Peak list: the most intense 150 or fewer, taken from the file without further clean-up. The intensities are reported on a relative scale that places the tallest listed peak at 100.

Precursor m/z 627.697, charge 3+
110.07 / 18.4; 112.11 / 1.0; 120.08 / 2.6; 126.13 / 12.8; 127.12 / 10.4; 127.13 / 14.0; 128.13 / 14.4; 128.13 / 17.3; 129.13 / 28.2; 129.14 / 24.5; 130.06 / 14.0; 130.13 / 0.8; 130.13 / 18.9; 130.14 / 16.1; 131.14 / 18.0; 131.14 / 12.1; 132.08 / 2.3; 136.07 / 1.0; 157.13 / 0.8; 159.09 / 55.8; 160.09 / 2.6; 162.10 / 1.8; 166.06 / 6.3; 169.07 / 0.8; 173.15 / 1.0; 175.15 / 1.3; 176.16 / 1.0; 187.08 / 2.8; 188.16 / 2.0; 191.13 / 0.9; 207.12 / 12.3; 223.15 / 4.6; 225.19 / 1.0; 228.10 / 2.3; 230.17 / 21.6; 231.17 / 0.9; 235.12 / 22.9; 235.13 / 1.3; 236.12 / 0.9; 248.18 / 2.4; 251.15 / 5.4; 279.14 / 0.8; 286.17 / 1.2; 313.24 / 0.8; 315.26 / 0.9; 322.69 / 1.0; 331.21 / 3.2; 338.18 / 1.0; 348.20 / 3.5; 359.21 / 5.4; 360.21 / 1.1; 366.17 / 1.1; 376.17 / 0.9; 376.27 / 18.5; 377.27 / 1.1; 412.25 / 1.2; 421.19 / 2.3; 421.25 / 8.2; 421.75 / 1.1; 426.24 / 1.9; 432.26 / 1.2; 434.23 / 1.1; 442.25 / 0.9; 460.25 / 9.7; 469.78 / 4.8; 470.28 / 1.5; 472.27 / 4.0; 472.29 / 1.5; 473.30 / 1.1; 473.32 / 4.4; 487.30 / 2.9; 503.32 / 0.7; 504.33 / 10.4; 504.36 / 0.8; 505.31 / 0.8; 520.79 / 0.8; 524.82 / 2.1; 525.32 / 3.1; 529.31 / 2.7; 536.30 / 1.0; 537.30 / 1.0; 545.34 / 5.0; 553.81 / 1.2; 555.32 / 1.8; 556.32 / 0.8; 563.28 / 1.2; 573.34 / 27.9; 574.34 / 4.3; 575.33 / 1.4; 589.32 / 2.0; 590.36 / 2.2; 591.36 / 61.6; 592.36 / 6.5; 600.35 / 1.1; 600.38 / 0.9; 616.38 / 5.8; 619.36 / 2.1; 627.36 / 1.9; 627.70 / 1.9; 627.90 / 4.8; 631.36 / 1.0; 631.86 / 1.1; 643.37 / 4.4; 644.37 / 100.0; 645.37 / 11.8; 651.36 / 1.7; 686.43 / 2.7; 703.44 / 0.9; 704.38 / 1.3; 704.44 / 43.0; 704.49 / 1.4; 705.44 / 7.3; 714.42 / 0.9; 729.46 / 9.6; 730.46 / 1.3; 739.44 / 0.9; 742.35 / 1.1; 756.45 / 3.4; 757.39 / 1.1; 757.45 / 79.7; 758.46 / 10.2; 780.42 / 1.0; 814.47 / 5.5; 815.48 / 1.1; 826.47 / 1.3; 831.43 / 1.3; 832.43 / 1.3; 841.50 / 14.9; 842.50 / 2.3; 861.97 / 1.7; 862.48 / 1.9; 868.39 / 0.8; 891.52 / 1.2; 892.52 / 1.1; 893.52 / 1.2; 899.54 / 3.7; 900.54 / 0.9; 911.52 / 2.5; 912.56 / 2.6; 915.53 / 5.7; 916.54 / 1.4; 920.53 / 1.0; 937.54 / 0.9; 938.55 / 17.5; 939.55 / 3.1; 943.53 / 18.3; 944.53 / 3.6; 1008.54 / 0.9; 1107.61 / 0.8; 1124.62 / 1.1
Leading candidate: (+229.16)-ETLAIWPHLSQK(+229.16) (0.99)
PTMs: a TMT 6/10/11-plex tag on the N-terminus and a TMT 6/10/11-plex tag on K12; Monoisotopic mass: 1880.0926 Da; Share of listed intensity explained: 86%; Backbone bonds with an ion: 11 of 11; From protein: Voltage-dependent R-type calcium channel subunit alpha-1E (Cacna1e, Q61290); Residues: 1841-1852; Neutral mass: 1880.069 Da; Order not fixed by the main ion series: none
Peak assignments: 110.07 -> H immonium, 126.13 -> tag reporter, 127.12 -> tag reporter, 127.13 -> tag reporter, 128.13 -> tag reporter, 128.13 -> tag reporter, 129.13 -> tag reporter, 129.14 -> tag reporter, 130.13 -> tag reporter, 130.13 -> tag reporter, 130.14 -> tag reporter, 131.14 -> tag reporter, 131.14 -> tag reporter, 159.09 -> W immonium, 160.09 -> W immonium iso1, 207.12 -> int PH-CO, 223.15 -> int HL-CO, 230.17 -> whole tag, 231.17 -> whole tag iso1, 235.12 -> int PH, 236.12 -> int PH iso1, 251.15 -> int HL, 286.17 -> int TLA, 331.21 -> a1+, 338.18 -> int HLS, 348.20 -> int PHL, 359.21 -> b1+, 360.21 -> b1+ iso1, 376.27 -> y1+, 377.27 -> y1+ iso1, 412.25 -> y5-H2O++, 421.19 -> int WPH, 421.25 -> y5++, 421.75 -> y5++ iso1, 432.26 -> a2+, 442.25 -> b2-H2O+, 460.25 -> b2+, 469.78 -> y6++, 470.28 -> y6++ iso1, 487.30 -> y2-NH3+, 504.33 -> y2+, 545.34 -> a3+, 553.81 -> y7-H2O++, 555.32 -> b3-H2O+, 563.28 -> int PHLSQ, 573.34 -> b3+, 574.34 -> b3+ iso1, 589.32 -> b8++, 591.36 -> y3+, 592.36 -> y3+ iso1, 616.38 -> a4+, 619.36 -> y8++, 627.70 -> parent+++, 644.37 -> b4+, 645.37 -> b4+ iso1, 686.43 -> y4-H2O+, 704.44 -> y4+, 705.44 -> y4+ iso1, 729.46 -> a5+, 730.46 -> a5+ iso1, 739.44 -> b5-H2O+, 757.45 -> b5+, 758.46 -> b5+ iso1, 841.50 -> y5+, 842.50 -> y5+ iso1, 915.53 -> a6+, 916.54 -> a6+ iso1, 920.53 -> y6-H2O+, 938.55 -> y6+, 939.55 -> y6+ iso1, 943.53 -> b6+, 944.53 -> b6+ iso1, 1107.61 -> y7-NH3+, 1124.62 -> y7+

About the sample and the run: In terms of species, the sample is from Mus musculus. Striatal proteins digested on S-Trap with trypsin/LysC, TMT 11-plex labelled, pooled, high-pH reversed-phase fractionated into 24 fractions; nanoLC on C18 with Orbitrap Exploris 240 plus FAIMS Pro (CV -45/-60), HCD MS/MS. Sample conditions: run type: fraction series; material: striatum; mixed conditions: vehicle + L-dopa and sitagliptin + L-dopa; fraction: fraction 07. The peptides come from proteins digested with trypsin. Note that the data were acquired on Orbitrap Exploris 240 with HCD fragmentation.